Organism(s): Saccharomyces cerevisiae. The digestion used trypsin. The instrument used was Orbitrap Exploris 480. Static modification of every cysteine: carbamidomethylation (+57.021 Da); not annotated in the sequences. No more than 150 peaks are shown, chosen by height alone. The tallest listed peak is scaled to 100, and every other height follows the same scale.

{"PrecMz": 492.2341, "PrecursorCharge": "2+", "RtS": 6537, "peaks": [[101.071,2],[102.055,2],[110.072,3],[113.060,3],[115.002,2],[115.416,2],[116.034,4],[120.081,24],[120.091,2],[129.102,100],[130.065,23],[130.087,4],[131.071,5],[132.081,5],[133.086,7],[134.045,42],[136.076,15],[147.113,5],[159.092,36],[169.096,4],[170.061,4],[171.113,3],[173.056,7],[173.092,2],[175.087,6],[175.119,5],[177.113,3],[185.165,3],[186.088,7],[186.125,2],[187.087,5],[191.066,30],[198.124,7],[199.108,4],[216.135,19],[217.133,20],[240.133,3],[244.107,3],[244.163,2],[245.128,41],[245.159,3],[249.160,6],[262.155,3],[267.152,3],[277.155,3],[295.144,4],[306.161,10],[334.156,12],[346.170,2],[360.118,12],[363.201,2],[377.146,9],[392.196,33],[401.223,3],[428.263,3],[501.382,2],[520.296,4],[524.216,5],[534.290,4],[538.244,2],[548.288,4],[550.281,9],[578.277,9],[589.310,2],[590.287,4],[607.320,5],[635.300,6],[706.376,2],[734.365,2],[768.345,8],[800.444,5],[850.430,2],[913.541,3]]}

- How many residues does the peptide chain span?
  Number of residues: 8.

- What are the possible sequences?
  1) SKPFFWGD (confidence 98%)

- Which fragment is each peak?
  y(1)-H2O 116.03, immonium F 120.08, y(1) 134.05, immonium W 159.09, y(2)-H2O 173.06, y(2) 191.07, b(2)-H2O 198.12, b(2)-NH3 199.11, b(2) 216.14, y(3) 377.15, PFF internal 392.20, KPFF internal 520.30, y(4) 524.22, FFWG internal 538.24, PFFW internal 578.28, b(5)-H2O 589.31, b(5) 607.32, PFFWG internal 635.30, y(6) 768.35, b(7) 850.43

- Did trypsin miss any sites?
  No.